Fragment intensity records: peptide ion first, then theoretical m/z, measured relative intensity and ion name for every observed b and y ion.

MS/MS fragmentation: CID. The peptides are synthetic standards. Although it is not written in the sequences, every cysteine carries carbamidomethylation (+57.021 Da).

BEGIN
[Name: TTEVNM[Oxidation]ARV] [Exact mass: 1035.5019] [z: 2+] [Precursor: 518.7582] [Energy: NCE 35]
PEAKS
(203.1026 285) b2|(274.1874 178) y2|(303.6550 18) y5²⁺|(332.1452 214) b3|(345.2245 250) y3|(417.7105 285) y7²⁺
(431.2137 250) b4|(460.2187 839) b8²⁺|(468.2344 143) y8²⁺|(492.2599 161) y4|(545.2566 36) b5|(606.3028 803) y5
(692.2920 71) b6|(705.3712 571) y6|(763.3291 54) b7|(834.4138 999) y7
END

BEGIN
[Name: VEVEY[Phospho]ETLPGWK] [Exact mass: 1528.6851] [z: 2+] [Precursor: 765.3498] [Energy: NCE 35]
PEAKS
(229.1183 50) b2|(328.1867 50) b3|(333.1921 20) y2|(390.2136 40) y3|(457.2293 30) b4|(487.2664 999) y4
(537.2388 10) y8²⁺|(600.3504 160) y5|(601.7601 80) y9²⁺|(651.2943 629) y10²⁺|(700.2590 80) b5|(701.3981 140) y6
(715.8156 110) y11²⁺|(829.3015 50) b6|(830.4407 90) y7|(930.3492 90) b7|(1043.4332 470) b8|(1073.4703 220) y8
(1140.4861 30) b9|(1197.5076 10) b10|(1202.5129 180) y9|(1301.5813 140) y10|(1383.5868 60) b11
END

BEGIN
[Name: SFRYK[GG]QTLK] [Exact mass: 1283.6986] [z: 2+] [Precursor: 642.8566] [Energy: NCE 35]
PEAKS
(235.1077 40) b2|(260.1969 150) y2|(361.2445 100) y3|(366.2242 50) y5²⁺|(391.2088 230) b3|(398.7086 60) b5²⁺
(447.7558 20) y6²⁺|(462.7379 150) b6²⁺|(489.3031 120) y4|(513.2618 280) b7²⁺|(525.8063 200) y7²⁺|(554.2722 130) b4
(569.8038 539) b8²⁺|(599.3406 60) y8²⁺|(731.4410 80) y5|(796.4100 410) b5|(894.5043 250) y6|(924.4686 430) b6
(1025.5164 320) b7|(1050.6055 50) y7|(1138.6003 999) b8
END

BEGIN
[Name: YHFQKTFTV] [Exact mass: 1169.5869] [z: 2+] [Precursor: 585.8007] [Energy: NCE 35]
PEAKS
(219.1339 80) y2|(301.1295 859) b2|(366.2024 20) y3|(403.2032 10) b6²⁺|(435.7396 10) y7²⁺|(448.1979 230) b3
(467.2500 40) y4|(476.7374 60) b7²⁺|(504.2691 450) y8²⁺|(527.2612 320) b8²⁺|(576.2565 310) b4|(595.3450 80) y5
(704.3515 50) b5|(723.4036 150) y6|(805.3992 50) b6|(870.4720 999) y7|(952.4676 120) b7
END

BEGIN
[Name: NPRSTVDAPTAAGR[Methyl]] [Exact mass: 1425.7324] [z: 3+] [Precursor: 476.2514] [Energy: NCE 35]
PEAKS
(159.1002 20) y3²⁺|(189.1346 30) y1|(212.1030 10) b2|(228.1217 10) b4²⁺|(245.1426 10) y5²⁺|(246.1561 50) y2
(278.6455 10) b5²⁺|(293.6690 340) y6²⁺|(317.1932 70) y3|(328.1797 50) b6²⁺|(329.1876 50) y7²⁺|(368.2041 30) b3
(385.6932 80) b7²⁺|(386.7010 40) y8²⁺|(388.2303 290) y4|(421.2118 480) b8²⁺|(436.2352 70) y9²⁺|(455.2361 50) b4
(469.7382 999) b9²⁺|(486.7591 30) y10²⁺|(489.2780 80) y5|(520.2620 60) b10²⁺|(530.2751 40) y11²⁺|(555.7805 90) b11²⁺
(556.2838 50) b5|(586.3307 220) y6|(591.2991 90) b12²⁺|(608.3256 40) y12²⁺|(619.8098 20) b13²⁺|(655.3522 50) b6
(656.8521 60) y13²⁺|(657.3679 40) y7|(770.3792 100) b7|(772.3948 30) y8|(841.4163 190) b8
END

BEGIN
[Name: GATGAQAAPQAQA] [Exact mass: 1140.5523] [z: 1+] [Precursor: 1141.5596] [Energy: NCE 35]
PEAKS
(486.2307 20) b6|(557.2678 70) b7|(628.3049 80) b8|(725.3577 420) b9|(853.4163 330) b10|(924.4534 799) b11
(1052.5120 999) b12|(1084.5382 60) y12
END

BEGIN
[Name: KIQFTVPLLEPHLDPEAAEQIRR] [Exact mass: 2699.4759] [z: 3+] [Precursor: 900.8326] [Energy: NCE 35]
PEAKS
(331.2201 10) y2|(351.2063 10) y5²⁺|(359.2183 20) b6²⁺|(370.2449 30) b3|(422.2434 50) y7²⁺|(444.3041 10) y3
(464.2867 20) b8²⁺|(486.7647 20) y8²⁺|(517.3133 10) b4|(535.2911 789) y9²⁺|(572.3627 40) y4|(592.8046 20) y10²⁺
(618.3610 30) b5|(633.8765 20) b11²⁺|(649.3466 20) y11²⁺|(701.4053 30) y5|(702.4059 30) b12²⁺|(717.4294 200) b6
(758.9479 30) b13²⁺|(766.4024 270) y13²⁺|(772.4424 30) y6|(814.4822 80) b7|(816.4614 70) b14²⁺|(830.9237 70) y14²⁺
(843.4796 50) y7|(864.9878 90) b15²⁺|(887.4658 50) y15²⁺|(927.5662 20) b8|(929.5091 30) b16²⁺|(944.0078 50) y16²⁺
(972.5221 30) y8|(992.5342 999) y17²⁺|(1000.5462 20) b18²⁺|(1040.6503 30) b9|(1042.0684 130) y18²⁺|(1065.0675 20) b19²⁺
(1069.5748 400) y9|(1092.5922 230) y19²⁺|(1129.0968 10) b20²⁺|(1166.1265 310) y20²⁺|(1169.6929 90) b10|(1184.6018 50) y10
(1185.6388 20) b21²⁺|(1230.1558 200) y21²⁺|(1263.6893 60) b22²⁺|(1266.7456 20) b11|(1286.6978 130) y22²⁺|(1297.6859 20) y11
(1531.7976 10) y13|(1631.9155 180) b14
END

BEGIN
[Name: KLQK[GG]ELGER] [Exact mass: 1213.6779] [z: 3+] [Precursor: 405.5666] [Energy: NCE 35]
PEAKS
(175.1190 20) y1|(237.6372 40) y4²⁺|(242.1863 60) b2|(304.1616 40) y2|(306.6950 70) b4²⁺|(361.1830 999) y3
(370.2449 280) b3|(371.2163 160) b5²⁺|(423.2274 220) y6²⁺|(427.7584 420) b6²⁺|(456.2691 30) b7²⁺|(474.2671 270) y4
(487.2567 30) y7²⁺|(520.7904 10) b8²⁺|(543.7988 50) y8²⁺|(603.3097 70) y5|(612.3828 20) b4|(741.4254 30) b5
END

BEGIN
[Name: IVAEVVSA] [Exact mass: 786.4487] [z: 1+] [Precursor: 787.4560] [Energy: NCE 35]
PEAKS
(276.1554 20) y3|(284.1969 20) b3|(375.2238 90) y4|(413.2395 140) b4|(504.2664 20) y5|(512.3079 649) b5
(575.3035 50) y6|(611.3763 999) b6|(674.3719 110) y7|(698.4083 270) b7
END

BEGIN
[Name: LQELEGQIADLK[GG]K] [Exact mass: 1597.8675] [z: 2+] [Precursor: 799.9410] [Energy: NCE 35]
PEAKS
(242.1499 70) b2|(371.1925 250) b3|(389.2507 180) y2|(465.2744 20) y7²⁺|(484.2766 120) b4|(493.7851 10) y8²⁺
(502.3347 370) y3|(558.3064 30) y9²⁺|(613.3192 170) b5|(614.8484 50) y10²⁺|(617.3617 450) y4|(670.3406 210) b6
(679.3698 220) y11²⁺|(688.3988 659) y5|(726.8883 60) b12²⁺|(743.3990 500) y12²⁺|(911.4833 220) b8|(929.5414 110) y7
(982.5204 140) b9|(986.5629 999) y8|(1097.5474 250) b10|(1115.6055 569) y9|(1210.6313 100) b11|(1228.6896 340) y10
(1357.7322 310) y11|(1452.7693 210) b12
END

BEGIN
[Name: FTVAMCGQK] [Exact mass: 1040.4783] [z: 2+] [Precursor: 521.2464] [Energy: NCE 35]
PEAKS
(249.1234 250) b2|(275.1714 10) y2|(332.1928 70) y3|(347.6542 10) y6²⁺|(348.1918 50) b3|(397.1884 290) y7²⁺
(419.2289 130) b4|(492.2235 190) y4|(550.2694 50) b5|(623.2640 420) y5|(694.3011 819) y6|(710.3000 30) b6
(793.3695 999) y7|(894.4172 70) y8|(895.3801 100) b8
END

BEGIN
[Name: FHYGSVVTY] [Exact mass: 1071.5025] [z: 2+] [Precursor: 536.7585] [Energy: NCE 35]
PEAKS
(182.0812 270) y1|(283.1288 629) y2|(285.1346 30) b2|(382.1973 80) y3|(395.6978 10) b7²⁺|(446.2216 350) b8²⁺
(448.1979 10) b3|(481.2657 20) y4|(592.2514 30) b5|(691.3198 140) b6|(788.3825 20) y7|(790.3882 999) b7
(891.4359 669) b8
END

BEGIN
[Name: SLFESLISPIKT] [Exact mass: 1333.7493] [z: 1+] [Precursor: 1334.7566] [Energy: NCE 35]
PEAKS
(458.2973 300) y4|(477.2344 70) b4|(545.3293 999) y5|(564.2664 90) b5|(658.4134 230) y6|(677.3505 310) b6
(771.4974 120) y7|(790.4345 200) b7|(858.5295 460) y8|(877.4666 310) b8|(974.5193 200) b9|(987.5721 160) y9
(1087.6034 170) b10|(1134.6405 210) y10|(1215.6984 260) b11|(1247.7246 40) y11
END